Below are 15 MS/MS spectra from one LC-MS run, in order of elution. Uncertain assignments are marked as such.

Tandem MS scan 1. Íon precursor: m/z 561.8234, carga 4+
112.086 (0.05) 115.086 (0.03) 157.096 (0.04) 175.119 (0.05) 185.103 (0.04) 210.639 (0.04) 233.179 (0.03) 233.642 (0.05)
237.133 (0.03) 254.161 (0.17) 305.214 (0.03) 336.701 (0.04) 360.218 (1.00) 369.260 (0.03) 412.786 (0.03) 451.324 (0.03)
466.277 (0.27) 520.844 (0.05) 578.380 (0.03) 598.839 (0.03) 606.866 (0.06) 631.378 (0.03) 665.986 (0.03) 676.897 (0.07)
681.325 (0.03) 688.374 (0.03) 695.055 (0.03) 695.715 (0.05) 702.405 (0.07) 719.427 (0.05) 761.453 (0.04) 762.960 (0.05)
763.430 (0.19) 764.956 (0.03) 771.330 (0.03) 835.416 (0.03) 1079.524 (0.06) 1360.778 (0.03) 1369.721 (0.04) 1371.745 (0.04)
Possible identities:
* [TMTpro]-K[TMTpro]SPFSGPTDPRPPPR (0.90)
Peak identities: 360.218 [y6(2+)], 466.277 [y4], 763.430 [b9(2+)], 254.161 [y2-18], 702.405 [y6-17], 606.866 [b6(2+)], 175.119 [y1], 233.642 [y4(2+)], 112.086 [immonium R-17], 719.427 [y6], 305.214 [whole tag], 369.260 [b1(2+)]

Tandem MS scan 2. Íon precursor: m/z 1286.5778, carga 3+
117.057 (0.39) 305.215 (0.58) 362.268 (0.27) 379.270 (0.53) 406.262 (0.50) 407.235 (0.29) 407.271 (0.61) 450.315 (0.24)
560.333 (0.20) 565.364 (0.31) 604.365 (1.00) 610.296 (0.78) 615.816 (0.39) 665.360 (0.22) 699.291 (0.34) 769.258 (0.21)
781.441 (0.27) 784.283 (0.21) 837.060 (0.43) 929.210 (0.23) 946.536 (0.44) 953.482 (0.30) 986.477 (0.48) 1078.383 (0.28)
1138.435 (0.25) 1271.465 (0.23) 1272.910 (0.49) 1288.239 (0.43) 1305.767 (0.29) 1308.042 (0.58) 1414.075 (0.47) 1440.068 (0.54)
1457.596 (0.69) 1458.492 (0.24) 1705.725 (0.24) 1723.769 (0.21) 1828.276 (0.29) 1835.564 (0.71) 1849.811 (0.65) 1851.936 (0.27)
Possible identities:
* [TMTpro]-TPTPLMANDSTETSEAGEEEEDHEGDSENK[TMTpro] (0.60)
Peak identities: 604.365 [b3], 610.296 [y8(2+)], 305.215 [whole tag], 406.262 [b1], 565.364 [y2], 953.482 [y6], 781.441 [y4]

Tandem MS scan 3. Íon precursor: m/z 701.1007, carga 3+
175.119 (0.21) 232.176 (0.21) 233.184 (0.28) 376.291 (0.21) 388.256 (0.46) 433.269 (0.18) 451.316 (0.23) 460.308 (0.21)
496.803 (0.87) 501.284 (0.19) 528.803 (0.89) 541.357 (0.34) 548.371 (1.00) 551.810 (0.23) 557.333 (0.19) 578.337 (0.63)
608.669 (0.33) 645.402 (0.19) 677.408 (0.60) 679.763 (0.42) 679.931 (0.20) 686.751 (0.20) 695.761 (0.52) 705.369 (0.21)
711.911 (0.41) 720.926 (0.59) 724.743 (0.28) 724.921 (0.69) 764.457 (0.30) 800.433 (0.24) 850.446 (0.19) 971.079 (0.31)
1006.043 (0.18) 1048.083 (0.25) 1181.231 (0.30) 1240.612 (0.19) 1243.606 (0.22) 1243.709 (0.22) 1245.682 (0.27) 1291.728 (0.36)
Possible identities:
* [TMTpro]-M[Oxidation]K[TMTpro]GDVVVSLPK[TMTpro] (0.70)
Peak identities: 548.371 [y2], 528.803 [b4(2+)], 578.337 [b5(2+)], 677.408 [b7(2+)], 720.926 [b8(2+)], 679.763 [parent-64(3+)], 711.911 [b8-18(2+)], 451.316 [y1]

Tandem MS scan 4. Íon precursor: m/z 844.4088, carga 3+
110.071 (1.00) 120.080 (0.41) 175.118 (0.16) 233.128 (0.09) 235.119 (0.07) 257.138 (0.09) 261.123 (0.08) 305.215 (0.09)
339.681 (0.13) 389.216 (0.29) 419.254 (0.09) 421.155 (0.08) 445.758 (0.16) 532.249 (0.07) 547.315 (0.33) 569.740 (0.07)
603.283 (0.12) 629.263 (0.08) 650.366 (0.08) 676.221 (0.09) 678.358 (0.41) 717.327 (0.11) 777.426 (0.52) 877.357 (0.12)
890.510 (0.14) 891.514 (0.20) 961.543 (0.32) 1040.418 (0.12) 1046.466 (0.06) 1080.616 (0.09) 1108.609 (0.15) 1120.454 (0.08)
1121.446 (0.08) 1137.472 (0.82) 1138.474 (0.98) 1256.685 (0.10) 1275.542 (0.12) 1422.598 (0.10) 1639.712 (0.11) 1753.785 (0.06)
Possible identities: no peptide assigned

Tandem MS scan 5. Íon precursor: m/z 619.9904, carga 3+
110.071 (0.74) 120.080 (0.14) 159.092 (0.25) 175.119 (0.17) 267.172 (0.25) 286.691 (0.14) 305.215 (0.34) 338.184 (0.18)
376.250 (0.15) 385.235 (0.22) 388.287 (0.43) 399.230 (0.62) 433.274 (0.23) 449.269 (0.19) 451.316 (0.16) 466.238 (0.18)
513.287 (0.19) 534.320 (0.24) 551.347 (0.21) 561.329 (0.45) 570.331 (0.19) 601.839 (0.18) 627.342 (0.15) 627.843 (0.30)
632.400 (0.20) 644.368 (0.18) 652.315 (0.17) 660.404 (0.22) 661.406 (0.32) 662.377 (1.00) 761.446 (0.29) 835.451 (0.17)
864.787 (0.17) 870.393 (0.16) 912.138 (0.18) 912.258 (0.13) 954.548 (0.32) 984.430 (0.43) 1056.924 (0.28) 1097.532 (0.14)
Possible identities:
* [TMTpro]-AASQVLNSMWQYR (0.99)
Peak identities: 662.377 [b4], 984.430 [y7], 305.215 [whole tag], 761.446 [b5], 159.092 [immonium W], 534.320 [b3], 644.368 [b4-18], 338.184 [y2], 466.238 [y3], 175.119 [y1], 652.315 [y4], 870.393 [y6], 376.250 [b1], 1097.532 [y8]

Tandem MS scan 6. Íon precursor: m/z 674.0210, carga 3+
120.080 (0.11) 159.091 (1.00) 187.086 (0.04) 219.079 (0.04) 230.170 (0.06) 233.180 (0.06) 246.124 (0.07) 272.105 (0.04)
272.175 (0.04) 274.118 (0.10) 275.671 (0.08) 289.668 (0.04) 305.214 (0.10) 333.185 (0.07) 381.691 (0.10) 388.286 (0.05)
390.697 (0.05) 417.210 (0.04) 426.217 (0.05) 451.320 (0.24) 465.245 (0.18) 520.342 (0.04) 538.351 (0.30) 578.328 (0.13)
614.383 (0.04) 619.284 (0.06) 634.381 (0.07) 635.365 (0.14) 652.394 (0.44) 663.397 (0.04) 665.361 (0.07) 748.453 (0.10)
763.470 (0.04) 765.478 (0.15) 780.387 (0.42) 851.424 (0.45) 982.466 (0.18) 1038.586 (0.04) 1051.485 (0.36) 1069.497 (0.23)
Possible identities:
* [TMTpro]-C[Carbamidomethyl]ISDAMSWLNSK[TMTpro] (0.99)
Peak identities: 159.091 [immonium W], 851.424 [b5], 652.394 [y3], 780.387 [b4], 1051.485 [b7-18], 538.351 [y2], 451.320 [y1], 1069.497 [b7], 982.466 [b6], 465.245 [b1], 765.478 [y4], 635.365 [y3-17], 578.328 [b2], 305.214 [whole tag], 274.118 [int SW], 748.453 [y4-17], 634.381 [y3-18], 246.124 [int SW-28], 665.361 [b3], 1038.586 [y6], 520.342 [y2-18], 219.079 [int MS]

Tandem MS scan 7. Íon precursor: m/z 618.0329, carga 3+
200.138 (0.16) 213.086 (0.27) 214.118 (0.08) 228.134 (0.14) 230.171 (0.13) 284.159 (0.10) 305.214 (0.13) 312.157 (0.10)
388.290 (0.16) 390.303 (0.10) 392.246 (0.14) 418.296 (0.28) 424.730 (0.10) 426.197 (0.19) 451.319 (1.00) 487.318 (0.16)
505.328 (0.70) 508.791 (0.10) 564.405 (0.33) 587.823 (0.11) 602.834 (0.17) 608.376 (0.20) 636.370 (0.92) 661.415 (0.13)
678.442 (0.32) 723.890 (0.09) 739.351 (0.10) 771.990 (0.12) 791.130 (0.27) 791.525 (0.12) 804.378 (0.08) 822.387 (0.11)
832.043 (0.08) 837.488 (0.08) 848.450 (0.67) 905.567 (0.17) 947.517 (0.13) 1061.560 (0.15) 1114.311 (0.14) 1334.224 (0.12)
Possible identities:
* [TMTpro]-ISMPDVNLNLK[TMTpro] (0.99)
Peak identities: 451.319 [y1], 636.370 [b3], 505.328 [b2], 848.450 [b5], 564.405 [y2], 678.442 [y3], 418.296 [b1], 213.086 [int PD], 608.376 [a3], 426.197 [int PDVN], 905.567 [y5], 200.138 [int NL-28], 487.318 [b2-18], 1061.560 [b7], 228.134 [int NL], 305.214 [whole tag], 947.517 [b6], 661.415 [y3-17], 791.525 [y4], 312.157 [int PDV], 390.303 [a1], 214.118 [int VN]

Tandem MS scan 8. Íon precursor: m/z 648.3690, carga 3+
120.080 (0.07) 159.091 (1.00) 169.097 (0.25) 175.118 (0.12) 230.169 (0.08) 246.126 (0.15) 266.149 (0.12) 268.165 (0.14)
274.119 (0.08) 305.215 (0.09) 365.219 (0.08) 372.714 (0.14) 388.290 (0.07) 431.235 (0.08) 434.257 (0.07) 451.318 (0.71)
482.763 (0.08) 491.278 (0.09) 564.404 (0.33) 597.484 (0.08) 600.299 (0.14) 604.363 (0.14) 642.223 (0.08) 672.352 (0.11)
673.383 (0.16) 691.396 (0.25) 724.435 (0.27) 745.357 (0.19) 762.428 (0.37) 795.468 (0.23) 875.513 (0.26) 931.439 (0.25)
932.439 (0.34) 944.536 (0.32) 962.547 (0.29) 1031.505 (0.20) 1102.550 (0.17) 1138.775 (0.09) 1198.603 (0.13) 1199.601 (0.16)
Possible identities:
* [TMTpro]-EGLSALSWAC[Carbamidomethyl]LK[TMTpro] (0.99)
Peak identities: 159.091 [immonium W], 451.318 [y1], 762.428 [b5], 564.404 [y2], 944.536 [b7-18], 962.547 [b7], 724.435 [y3], 875.513 [b6], 691.396 [b4], 795.468 [y4], 673.383 [b4-18], 246.126 [int SW-28], 604.363 [b3], 305.215 [whole tag], 491.278 [b2], 274.119 [int SW], 482.763 [y5-17(2+)], 434.257 [b1]

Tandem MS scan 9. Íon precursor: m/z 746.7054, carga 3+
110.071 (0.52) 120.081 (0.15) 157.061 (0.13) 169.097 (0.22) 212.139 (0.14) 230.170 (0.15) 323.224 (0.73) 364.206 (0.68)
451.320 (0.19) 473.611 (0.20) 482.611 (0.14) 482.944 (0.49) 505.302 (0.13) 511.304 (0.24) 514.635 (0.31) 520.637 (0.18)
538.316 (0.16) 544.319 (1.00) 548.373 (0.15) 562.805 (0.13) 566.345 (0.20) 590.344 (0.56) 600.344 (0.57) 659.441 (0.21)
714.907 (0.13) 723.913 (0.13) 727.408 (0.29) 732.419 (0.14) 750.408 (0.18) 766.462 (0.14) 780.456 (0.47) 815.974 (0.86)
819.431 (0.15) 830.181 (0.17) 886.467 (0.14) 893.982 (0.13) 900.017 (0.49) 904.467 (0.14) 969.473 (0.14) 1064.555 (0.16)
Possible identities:
* [TMTpro]-GMGLSMGSMIC[Carbamidomethyl]GWDK[TMTpro] (0.90)
Peak identities: 566.345 [y2], 451.320 [y1], 750.408 [b5], 1064.555 [y6-18], 969.473 [y5]

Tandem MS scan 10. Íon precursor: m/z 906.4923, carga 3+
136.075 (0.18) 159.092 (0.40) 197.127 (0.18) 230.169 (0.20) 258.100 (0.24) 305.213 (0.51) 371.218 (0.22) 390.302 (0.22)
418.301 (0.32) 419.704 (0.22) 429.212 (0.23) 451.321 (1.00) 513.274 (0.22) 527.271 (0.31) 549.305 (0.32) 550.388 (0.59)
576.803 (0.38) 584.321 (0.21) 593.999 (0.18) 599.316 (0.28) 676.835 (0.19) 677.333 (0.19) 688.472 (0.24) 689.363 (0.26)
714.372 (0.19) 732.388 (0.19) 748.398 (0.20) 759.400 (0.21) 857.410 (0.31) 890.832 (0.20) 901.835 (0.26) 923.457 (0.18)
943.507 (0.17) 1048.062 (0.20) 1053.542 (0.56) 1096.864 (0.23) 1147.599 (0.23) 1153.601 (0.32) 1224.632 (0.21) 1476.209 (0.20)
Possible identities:
* [TMTpro]-YMNSGPVVAM[Oxidation]VWEGLNVVK[TMTpro] (0.90)
Peak identities: 451.321 [y1], 550.388 [y2], 1053.542 [b7], 305.213 [whole tag], 159.092 [immonium W], 857.410 [b5], 599.316 [b2], 136.075 [immonium Y]

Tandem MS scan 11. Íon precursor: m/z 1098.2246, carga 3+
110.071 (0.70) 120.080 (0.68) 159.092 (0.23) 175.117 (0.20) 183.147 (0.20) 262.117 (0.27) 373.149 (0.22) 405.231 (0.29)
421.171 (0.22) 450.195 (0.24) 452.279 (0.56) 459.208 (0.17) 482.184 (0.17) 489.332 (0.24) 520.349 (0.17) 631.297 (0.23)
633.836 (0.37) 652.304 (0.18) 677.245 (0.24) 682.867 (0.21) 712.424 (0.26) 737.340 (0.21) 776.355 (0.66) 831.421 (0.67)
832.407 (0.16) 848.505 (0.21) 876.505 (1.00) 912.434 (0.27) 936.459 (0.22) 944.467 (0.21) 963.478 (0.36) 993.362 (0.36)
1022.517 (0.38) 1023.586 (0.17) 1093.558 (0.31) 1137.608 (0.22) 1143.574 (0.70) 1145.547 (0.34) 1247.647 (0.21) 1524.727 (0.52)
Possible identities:
* [TMTpro]-LTEDLFNQVPGIHC[Carbamidomethyl]NPLQGAMYAFPR (0.60)
Peak identities: 876.505 [b5], 110.071 [immonium H], 120.080 [immonium F], 1524.727 [y13], 912.434 [y8], 1137.608 [b7], 1247.647 [b8-18], 848.505 [a5], 175.117 [y1], 459.208 [int TEDL], 1023.586 [b6]

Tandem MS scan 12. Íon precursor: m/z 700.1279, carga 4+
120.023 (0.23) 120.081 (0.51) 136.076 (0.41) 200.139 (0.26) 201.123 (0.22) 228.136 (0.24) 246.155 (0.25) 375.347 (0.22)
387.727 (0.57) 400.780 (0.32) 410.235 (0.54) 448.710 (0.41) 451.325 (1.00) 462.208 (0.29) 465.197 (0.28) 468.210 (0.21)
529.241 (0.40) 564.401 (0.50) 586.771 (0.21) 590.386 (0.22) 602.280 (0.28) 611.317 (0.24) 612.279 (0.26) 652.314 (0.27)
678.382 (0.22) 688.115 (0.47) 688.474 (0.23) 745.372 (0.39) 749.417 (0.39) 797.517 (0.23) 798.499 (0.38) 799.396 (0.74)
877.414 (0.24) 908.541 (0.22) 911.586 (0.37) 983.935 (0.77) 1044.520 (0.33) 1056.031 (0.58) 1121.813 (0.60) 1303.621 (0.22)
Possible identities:
* [TMTpro]-TM[Oxidation]ADSSYNLEVQNILSFLK[TMTpro] (0.90)
Peak identities: 451.325 [y1], 120.081 [immonium F], 564.401 [y2], 136.076 [immonium Y], 798.499 [y4], 911.586 [y5], 1303.621 [b9]

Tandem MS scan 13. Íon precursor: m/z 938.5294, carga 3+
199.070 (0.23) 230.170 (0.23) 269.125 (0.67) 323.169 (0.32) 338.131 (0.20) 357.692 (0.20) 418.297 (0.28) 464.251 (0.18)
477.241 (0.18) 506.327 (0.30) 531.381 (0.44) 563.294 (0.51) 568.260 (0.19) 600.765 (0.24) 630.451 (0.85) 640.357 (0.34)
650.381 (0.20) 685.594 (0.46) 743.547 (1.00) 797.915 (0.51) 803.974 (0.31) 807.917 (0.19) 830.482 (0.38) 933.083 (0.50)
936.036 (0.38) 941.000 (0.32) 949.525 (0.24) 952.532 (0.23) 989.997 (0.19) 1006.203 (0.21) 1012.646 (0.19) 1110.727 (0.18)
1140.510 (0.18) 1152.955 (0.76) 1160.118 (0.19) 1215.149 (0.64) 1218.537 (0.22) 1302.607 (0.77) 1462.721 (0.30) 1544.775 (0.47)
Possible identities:
* [TMTpro]-LIVLPNGVLQILDVQESDAGPYR (0.90)
Peak identities: 743.547 [b4], 630.451 [b3], 269.125 [int PNG], 563.294 [y5], 531.381 [b2], 1462.721 [y13], 418.297 [b1], 1218.537 [y11-18], 1110.727 [b8]

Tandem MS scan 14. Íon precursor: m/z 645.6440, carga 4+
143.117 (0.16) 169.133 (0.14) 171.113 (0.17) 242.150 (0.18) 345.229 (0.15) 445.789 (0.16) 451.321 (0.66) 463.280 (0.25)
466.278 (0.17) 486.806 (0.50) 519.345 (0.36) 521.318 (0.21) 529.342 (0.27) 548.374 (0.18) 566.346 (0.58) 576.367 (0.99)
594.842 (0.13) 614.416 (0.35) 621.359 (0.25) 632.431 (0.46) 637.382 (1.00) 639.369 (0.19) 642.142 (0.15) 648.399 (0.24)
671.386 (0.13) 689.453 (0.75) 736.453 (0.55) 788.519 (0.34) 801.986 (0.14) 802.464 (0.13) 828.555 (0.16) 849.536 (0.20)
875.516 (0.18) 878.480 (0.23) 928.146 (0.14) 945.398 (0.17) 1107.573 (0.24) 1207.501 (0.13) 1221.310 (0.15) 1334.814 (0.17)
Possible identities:
* [TMTpro]-TGIIVTTSEAVLLQLVADK[TMTpro] (0.99)
Peak identities: 637.382 [y3], 576.367 [b3], 689.453 [b4], 451.321 [y1], 566.346 [y2], 736.453 [y4], 788.519 [b5], 463.280 [b2], 849.536 [y5], 242.150 [int LQ], 548.374 [a3], 171.113 [int GI], 143.117 [int GI-28]

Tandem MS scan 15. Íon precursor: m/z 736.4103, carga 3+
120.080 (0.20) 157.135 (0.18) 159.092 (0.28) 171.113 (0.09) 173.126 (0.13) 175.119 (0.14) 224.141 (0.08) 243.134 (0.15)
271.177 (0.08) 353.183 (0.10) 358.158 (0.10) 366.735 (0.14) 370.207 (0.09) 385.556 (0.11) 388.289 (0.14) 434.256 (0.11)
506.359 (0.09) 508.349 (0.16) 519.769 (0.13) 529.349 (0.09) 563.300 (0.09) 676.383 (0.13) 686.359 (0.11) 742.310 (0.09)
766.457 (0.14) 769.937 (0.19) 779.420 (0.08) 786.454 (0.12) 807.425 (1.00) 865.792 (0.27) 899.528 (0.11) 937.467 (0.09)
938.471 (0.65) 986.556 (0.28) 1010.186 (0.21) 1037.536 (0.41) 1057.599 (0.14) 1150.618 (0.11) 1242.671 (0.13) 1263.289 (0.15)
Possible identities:
* [TMTpro]-EELMMVLASLEQLQIR (0.99)
Peak identities: 807.425 [b4], 938.471 [b5], 1037.536 [b6], 986.556 [y8], 243.134 [int EL], 175.119 [y1], 1057.599 [y9], 676.383 [b3], 786.454 [y6], 899.528 [y7], 1150.618 [b7], 434.256 [b1], 529.349 [y4], 370.207 [int QLQ], 563.300 [b2], 271.177 [y2-17]

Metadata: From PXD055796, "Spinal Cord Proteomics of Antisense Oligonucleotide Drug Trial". The sample originates from Homo sapiens. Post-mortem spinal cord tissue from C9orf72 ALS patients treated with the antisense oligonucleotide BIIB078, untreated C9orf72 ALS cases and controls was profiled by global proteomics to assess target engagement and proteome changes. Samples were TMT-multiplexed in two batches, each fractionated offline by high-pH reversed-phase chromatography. Conditions of this sample: run type: fraction series; material: spinal cord tissue; extract: high-pH reversed-phase peptide fraction; fraction: 23. Protein digestion was performed with trypsin. Mass spectrometer: Orbitrap Astral. Fragmentation method: HCD.